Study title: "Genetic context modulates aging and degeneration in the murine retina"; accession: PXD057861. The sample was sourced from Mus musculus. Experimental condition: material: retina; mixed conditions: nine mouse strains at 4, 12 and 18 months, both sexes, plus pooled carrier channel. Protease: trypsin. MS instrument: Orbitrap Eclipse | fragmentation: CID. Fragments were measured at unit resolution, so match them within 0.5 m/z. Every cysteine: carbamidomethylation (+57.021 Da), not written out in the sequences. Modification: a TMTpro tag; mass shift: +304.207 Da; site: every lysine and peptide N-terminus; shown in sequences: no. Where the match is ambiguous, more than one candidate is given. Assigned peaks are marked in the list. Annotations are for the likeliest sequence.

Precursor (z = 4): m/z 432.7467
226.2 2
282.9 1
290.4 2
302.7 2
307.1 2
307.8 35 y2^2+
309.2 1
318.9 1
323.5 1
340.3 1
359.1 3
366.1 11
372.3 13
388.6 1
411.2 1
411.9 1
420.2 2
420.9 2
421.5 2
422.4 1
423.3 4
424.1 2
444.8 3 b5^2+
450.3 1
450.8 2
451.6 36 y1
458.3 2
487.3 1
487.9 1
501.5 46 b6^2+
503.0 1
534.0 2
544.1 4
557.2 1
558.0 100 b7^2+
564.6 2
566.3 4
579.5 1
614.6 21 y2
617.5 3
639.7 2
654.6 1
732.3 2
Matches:
1. EHMGEILYK - probable
Modifications: only the fixed ones
Calculated monoisotopic mass: 1726.9573 Da
Precursor error: +0.2 ppm
Matched intensity: 74%
Bonds covered: 4 of 8
Protein: V-type proton ATPase catalytic subunit A (Atp6v1a, P50516)
Taxon: Mus musculus
Measured neutral mass: 1726.958 Da